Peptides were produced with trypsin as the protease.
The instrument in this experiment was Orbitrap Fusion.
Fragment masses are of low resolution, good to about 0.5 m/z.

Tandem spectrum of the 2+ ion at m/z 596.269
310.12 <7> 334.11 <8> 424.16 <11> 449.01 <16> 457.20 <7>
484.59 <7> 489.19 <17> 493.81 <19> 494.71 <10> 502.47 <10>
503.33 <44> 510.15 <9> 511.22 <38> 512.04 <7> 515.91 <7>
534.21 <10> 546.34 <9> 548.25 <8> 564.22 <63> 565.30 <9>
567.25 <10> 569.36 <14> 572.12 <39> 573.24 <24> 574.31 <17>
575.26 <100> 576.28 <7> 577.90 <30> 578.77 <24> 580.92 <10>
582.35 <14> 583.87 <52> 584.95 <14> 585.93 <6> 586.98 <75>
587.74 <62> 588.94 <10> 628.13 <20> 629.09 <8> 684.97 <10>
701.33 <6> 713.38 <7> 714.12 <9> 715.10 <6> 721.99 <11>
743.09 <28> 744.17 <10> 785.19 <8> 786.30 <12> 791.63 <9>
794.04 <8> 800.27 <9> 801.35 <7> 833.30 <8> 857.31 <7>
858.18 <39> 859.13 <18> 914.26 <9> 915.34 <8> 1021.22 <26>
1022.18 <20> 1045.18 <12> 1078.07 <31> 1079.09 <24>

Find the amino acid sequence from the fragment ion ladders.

For precursor m/z 596.269 and charge 2+: neutral mass 1190.523 Da.

y series read C-terminus first; origin at water plus a proton (19.018):
y2 310.12: +291.10 = maybe C(+57.02) + M, or K/Q + Y; order not shown
y3 424.16: +114.04 = N
y5 628.13: +203.97 = maybe F + G, or G + M(+15.99); order not shown
y6 743.09: +114.96 = D
y7 858.18: +115.09 = D
y8 1021.22: +163.04 = Y
Delta mass, final y ion to intact peptide (MH+): 170.31 = maybe A + V, or G + L/I; order not shown

Reading the b ions from the N-terminus, with a proton (1.007) as the start:
b? 334.11: +333.10 = maybe F + W, or M(+15.99) + W; order not shown
b? 449.01: +114.90 = D
b? 1045.18: +596.17 = an unassigned stretch
From the last b ion to the whole peptide (MH+ - H2O): 128.34 = K/Q

From b 1045.18, y 310.12 and the neutral mass: 162.76 = Y

These singly charged ions give only part of the sequence: <170.31>YDD<203.97>NY(K/Q).

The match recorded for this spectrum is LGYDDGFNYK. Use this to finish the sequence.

The gap of 170.31 is LG, calculated 170.106.
The gap of 203.97 is GF, calculated 204.090.
Peptide mass: 1190.524 Da (calculated).

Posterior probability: 0.99
Ions assigned: {"y(2)+": 310.12, "b(3)+": 334.11, "y(3)+": 424.16, "b(4)+": 449.01, "y(8)++": 511.22, "parent-H2O++": 586.98, "y(5)+": 628.13, "y(5)+ iso1": 629.09, "y(6)+": 743.09, "y(6)+ iso1": 744.17, "y(7)+": 858.18, "y(7)+ iso1": 859.13, "y(8)+": 1021.22, "y(8)+ iso1": 1022.18, "b(9)+": 1045.18}